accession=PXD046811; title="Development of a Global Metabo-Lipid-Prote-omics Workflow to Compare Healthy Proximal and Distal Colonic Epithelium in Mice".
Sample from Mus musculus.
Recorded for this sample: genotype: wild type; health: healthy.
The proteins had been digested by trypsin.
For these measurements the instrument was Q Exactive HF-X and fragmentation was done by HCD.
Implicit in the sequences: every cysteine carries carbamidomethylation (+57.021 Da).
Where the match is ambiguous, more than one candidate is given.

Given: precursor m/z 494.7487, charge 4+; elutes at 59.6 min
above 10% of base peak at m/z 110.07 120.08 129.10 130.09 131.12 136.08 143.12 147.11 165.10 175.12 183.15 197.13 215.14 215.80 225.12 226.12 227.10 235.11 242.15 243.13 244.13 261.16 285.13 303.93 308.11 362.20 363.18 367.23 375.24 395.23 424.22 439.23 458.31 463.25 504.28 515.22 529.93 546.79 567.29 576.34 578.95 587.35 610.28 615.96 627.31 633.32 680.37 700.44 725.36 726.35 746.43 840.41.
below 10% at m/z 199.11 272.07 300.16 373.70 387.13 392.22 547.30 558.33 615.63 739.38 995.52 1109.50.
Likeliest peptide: LQFHNVKPECLDAYNK
Match confidence: 0.99
Modifications: only the fixed ones
Monoisotopic mass: 1974.9622 Da
Precursor error: +1.8 ppm
Share of listed intensity explained: 29%
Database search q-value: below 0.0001
Protein: Protein NipSnap homolog 2 (Nipsnap2, O55126)
Residues: 71-86
Protein's organism: Mus musculus
Observed mass: 1974.966 Da
Peak annotations: 129.10 = y1-H2O, 610.28 = y5, 120.08 = F immonium, 136.08 = Y immonium, 261.16 = y2, 225.12 = b2-NH3, 242.15 = b2, 147.11 = y1, 424.22 = y3, 627.31 = b10²⁺, 244.13 = y2-NH3, 130.09 = y1-NH3, 529.93 = y13³⁺, 110.07 = H immonium, 578.95 = y14³⁺, 739.38 = b6, 387.13 = int(PEC), 1109.50 = y9, 547.30 = b9²⁺, 300.16 = int(LDA)
Likely interfering peptide: FCLQYTR, charge 2, m/z 494.24; its peaks: 175.12 = y1, 308.11 = b2, 439.23 = y3, 567.29 = y4, 680.37 = y5, 840.41 = y6